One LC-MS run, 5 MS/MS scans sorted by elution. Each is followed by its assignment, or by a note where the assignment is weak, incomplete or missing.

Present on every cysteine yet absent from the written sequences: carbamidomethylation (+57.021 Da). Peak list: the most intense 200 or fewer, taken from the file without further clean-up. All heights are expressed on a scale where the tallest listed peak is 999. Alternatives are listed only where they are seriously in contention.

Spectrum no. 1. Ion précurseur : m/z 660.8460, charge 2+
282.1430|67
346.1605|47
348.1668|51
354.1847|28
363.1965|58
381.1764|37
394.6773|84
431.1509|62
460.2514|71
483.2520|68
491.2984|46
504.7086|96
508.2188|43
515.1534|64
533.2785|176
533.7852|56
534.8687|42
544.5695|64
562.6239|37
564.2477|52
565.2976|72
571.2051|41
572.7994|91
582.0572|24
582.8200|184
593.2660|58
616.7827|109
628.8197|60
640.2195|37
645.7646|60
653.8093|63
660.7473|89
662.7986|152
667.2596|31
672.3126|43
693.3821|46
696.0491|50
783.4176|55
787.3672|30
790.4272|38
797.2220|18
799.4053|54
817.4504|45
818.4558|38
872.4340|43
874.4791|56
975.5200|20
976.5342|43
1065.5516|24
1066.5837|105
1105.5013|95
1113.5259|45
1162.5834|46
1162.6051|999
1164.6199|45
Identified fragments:
346.16	y3
672.31	y7
1065.55	y11
533.28	y11^2
1162.61	y12
817.45	b9
975.52	b11
572.80	y12-H2O^2
282.14	internal SPP
491.30	internal PPPAK
533.79	y11^2 M+1
818.46	b9 M+1
Best match: ASPPPAKPASAPTE (tentative)
Observed mass: 1319.677 Da

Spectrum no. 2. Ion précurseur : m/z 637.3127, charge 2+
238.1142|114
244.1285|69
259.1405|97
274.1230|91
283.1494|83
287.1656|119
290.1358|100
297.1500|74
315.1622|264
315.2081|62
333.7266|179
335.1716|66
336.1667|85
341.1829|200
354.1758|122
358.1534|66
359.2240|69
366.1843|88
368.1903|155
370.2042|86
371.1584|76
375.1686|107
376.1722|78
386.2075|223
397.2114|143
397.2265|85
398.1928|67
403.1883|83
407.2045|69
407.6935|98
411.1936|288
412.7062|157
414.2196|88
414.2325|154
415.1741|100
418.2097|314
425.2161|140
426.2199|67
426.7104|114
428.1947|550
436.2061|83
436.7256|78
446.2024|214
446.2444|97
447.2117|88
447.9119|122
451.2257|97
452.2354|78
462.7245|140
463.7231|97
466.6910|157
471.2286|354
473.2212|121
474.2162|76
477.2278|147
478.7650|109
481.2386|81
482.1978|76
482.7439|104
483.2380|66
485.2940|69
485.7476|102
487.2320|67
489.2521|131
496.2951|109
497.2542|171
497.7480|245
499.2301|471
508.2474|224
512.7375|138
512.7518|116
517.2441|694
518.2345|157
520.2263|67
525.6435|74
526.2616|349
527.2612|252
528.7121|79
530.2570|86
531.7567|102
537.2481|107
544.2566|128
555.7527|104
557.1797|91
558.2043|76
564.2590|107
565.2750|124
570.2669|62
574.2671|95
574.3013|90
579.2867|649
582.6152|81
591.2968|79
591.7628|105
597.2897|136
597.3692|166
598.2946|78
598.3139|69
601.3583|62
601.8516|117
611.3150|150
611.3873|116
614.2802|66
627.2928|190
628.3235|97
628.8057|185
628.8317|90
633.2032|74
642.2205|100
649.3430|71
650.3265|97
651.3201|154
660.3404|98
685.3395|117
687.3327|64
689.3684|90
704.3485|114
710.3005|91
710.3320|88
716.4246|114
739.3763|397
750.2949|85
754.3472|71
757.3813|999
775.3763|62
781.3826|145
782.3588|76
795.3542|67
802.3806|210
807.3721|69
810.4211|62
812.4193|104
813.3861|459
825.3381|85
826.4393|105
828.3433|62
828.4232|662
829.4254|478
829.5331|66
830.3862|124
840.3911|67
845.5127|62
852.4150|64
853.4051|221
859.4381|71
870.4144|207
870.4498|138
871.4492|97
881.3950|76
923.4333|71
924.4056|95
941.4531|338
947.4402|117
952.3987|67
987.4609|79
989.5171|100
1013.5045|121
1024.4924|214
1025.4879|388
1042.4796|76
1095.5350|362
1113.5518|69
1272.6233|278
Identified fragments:
660.34	y9
757.38	y10
828.42	y11
244.13	b3
315.16	b4
446.20	b5
517.24	b6
685.34	b8
813.39	b10
870.41	b11
941.45	b12
1042.48	b13
1113.55	b14
386.21	y5-H2O
739.38	y10-H2O
810.42	y11-H2O
297.15	b4-H2O
428.19	b5-H2O
499.23	b6-H2O
852.42	b11-H2O
923.43	b12-H2O
1024.49	b13-H2O
1095.54	b14-H2O
418.21	a5
489.25	a6
628.81	p-NH3^2
274.12	internal AAM
354.18	internal PAGAG
425.22	internal PAGAGA
426.22	internal PAGAGA M+1
829.43	y11 M+1
Best match: TAAAMAPAGAGATAAA (confident)
Cleavages seen: 11 of 15; Protein's organism: Caulobacter vibrioides; Observed mass: 1272.611 Da; Specificity: one end was not made by the enzyme

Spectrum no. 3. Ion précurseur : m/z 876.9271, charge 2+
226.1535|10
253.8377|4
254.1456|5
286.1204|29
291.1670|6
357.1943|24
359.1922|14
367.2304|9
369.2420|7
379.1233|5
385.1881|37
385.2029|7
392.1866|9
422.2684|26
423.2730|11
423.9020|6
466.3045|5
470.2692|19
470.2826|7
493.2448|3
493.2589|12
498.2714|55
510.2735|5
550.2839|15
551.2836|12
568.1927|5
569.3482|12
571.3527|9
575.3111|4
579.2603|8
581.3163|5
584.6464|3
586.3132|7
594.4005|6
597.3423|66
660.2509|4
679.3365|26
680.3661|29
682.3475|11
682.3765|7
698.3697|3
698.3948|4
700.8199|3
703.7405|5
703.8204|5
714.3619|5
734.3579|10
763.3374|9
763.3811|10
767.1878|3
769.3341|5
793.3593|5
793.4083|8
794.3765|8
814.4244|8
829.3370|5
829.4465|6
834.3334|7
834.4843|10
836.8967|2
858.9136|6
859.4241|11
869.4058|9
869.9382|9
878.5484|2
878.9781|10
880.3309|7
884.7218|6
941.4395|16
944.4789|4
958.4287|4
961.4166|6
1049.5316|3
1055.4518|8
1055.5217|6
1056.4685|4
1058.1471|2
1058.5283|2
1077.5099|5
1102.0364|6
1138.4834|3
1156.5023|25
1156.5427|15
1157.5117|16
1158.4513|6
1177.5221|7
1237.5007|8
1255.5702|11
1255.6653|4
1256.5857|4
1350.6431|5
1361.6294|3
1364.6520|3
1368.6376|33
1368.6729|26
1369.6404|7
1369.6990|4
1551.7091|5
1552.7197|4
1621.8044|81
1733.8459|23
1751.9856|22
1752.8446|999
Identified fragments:
291.17	y3
493.26	y5
550.28	y6
793.36	y8
1055.45	y10
1156.50	y11
1255.57	y12
1368.67	y13
734.36	y14^2
1621.80	y16
286.12	b3
385.19	b4
498.27	b5
597.34	b6
698.39	b7
1361.63	b13
1138.48	y11-H2O
1350.64	y13-H2O
680.37	b7-H2O
357.19	a4
569.35	a6
1752.84	p
367.23	internal PGVL
551.28	y6 M+1
1157.51	y11 M+1
Best match: MPGVLVTDFNQ[+0.9840]GTTSGK (tentative); else MPGVLVTDFN[+0.9840]QGTTSGK (doubtful)
Protein's organism: Caulobacter vibrioides; Observed mass: 1751.840 Da

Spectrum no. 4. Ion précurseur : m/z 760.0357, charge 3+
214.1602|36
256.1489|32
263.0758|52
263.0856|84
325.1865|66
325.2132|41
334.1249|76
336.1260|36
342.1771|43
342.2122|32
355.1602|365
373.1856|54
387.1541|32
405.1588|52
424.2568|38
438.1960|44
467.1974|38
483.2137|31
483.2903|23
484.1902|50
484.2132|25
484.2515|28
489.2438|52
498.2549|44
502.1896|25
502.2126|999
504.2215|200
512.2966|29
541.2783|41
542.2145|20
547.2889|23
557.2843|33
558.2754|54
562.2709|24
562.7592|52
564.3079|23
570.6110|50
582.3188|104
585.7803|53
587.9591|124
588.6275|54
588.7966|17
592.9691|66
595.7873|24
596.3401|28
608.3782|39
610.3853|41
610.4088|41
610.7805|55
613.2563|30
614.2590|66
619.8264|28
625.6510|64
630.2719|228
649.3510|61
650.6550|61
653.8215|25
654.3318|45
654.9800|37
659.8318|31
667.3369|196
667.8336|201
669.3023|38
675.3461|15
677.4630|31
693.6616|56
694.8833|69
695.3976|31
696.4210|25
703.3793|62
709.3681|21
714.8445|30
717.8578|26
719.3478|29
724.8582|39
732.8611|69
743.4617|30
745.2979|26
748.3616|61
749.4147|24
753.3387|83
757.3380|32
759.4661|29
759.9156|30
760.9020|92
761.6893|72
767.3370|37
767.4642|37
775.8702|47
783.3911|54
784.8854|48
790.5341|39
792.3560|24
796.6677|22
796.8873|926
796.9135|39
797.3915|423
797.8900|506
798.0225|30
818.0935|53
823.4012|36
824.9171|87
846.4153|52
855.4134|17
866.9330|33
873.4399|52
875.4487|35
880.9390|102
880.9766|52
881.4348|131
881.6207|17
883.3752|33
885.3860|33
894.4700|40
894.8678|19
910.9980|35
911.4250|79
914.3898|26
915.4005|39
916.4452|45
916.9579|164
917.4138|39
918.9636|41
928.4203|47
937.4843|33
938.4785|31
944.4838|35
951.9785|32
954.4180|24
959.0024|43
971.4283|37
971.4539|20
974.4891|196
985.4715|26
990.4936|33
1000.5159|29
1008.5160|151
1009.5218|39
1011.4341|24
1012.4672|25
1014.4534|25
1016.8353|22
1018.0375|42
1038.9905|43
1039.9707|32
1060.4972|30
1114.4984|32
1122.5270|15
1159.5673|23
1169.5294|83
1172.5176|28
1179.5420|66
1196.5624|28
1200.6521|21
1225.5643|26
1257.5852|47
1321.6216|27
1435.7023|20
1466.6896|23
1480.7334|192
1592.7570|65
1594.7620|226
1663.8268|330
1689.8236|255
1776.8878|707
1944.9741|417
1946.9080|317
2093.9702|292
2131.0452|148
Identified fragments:
263.09	y2
334.12	y3
405.16	y4
502.21	y5
630.27	y6
971.45	y9
792.36	y14^2
2093.97	y19
608.38	b6
695.40	b7
654.33	b12^2
824.92	b15^2
1776.89	b16
937.48	b17^2
1944.97	b18
1008.52	b19^2
2131.05	b20
387.15	y4-H2O
954.42	y9-NH3
1038.99	y19-NH3^2
749.41	b8-NH3
325.19	internal PLN
355.16	internal PAAD
424.26	internal PLNV
542.21	internal PFHC
582.32	internal PLNVSA
Best match: AIPLNVSAPFHCPLMQPAADE (confident)
Cleavages seen: 10 of 20; Protein's organism: Caulobacter vibrioides; Observed mass: 2277.085 Da; Specificity: one end was not made by the enzyme

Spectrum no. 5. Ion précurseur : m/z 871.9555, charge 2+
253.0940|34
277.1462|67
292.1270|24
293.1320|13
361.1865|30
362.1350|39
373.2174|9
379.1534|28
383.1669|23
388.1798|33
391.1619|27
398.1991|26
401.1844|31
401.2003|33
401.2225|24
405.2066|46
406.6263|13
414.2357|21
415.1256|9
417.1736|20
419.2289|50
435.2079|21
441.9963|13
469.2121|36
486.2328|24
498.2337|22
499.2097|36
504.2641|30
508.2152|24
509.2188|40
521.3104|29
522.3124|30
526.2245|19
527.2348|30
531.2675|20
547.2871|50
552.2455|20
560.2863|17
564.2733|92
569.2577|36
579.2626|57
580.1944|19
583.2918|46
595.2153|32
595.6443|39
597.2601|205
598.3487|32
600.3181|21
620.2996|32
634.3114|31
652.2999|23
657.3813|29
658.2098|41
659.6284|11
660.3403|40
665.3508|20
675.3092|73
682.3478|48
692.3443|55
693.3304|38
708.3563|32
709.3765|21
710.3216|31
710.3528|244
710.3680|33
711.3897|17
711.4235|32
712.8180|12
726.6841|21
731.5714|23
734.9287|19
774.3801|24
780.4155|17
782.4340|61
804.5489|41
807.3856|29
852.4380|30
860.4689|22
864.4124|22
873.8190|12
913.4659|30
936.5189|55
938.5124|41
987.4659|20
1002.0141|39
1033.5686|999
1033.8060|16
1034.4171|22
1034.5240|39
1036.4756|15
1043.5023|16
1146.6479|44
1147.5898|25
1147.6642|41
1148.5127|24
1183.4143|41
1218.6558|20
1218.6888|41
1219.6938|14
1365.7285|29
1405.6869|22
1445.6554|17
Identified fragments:
521.31	y4
709.38	y6
780.42	y7
936.52	y9
1033.57	y10
1146.65	y11
292.13	b2
379.15	b3
526.22	b4
597.26	b5
710.35	b6
807.39	b7
864.41	b8
1034.52	b10
362.14	b3-NH3
508.22	b4-H2O
579.26	b5-H2O
692.34	b6-H2O
693.33	b6-NH3
498.23	a4
682.35	a6
419.23	internal SFAI
Best match: YQSFAIPGVASTFNLK (confident)
Cleavages seen: 10 of 15; Protein's organism: Caulobacter vibrioides; Observed mass: 1741.896 Da; Specificity: one end was not made by the enzyme

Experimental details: The sample was taken from Caulobacter vibrioides NA1000. Caulobacter vibrioides strains with mutated or truncated PcoB (outer membrane copper transporter) and PcoA were compared by proteomics of periplasmic/outer membrane fractions. The study asks how the PcoB N-terminal domain affects PcoA and PcoB abundance and stability. Recorded for this sample: strain: NA1000; medium: PYE. Proteins were subjected to digestion with trypsin. Measurements were performed with timsTOF Pro as the instrument.